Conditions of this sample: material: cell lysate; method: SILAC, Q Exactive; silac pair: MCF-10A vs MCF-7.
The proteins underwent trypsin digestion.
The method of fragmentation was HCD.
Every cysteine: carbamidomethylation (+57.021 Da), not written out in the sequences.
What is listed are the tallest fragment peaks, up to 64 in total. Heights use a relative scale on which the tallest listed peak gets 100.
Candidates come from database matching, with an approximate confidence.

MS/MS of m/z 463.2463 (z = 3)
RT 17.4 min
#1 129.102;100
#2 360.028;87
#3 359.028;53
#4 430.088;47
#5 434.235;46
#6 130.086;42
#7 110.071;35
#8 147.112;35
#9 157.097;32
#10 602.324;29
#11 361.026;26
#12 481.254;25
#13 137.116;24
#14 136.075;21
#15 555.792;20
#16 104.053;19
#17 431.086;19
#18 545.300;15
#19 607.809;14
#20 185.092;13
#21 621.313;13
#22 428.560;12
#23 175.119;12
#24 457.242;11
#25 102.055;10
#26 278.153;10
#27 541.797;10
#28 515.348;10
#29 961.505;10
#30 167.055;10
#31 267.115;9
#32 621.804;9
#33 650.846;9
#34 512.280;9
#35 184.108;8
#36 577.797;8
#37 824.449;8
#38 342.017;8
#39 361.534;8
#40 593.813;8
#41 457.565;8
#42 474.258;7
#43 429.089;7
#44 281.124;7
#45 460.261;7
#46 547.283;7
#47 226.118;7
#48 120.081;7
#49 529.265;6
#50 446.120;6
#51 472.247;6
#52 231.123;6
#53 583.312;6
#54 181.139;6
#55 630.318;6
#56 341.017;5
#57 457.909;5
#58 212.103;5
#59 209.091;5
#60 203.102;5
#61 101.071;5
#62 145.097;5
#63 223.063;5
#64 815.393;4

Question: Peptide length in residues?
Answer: It contains 11 residues.

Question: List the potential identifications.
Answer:
- SPNKHNRLYMK [99%]

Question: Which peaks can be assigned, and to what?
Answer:
104.05 imm. M
110.07 imm. H
129.10 y1-H2O
130.09 y1-NH3
136.08 imm. Y
147.11 y1
157.10 a2
185.09 b2
278.15 y2
281.12 b3-H2O
434.24 y10+++
457.24 precursor-H2O+++
457.57 precursor-NH3+++
474.26 b8++
481.25 y7++
545.30 y8++
547.28 b9-NH3++
555.79 b9++
593.81 y9-NH3++
602.32 y9++
621.31 b10++
650.85 y10++
824.45 y6
961.51 y7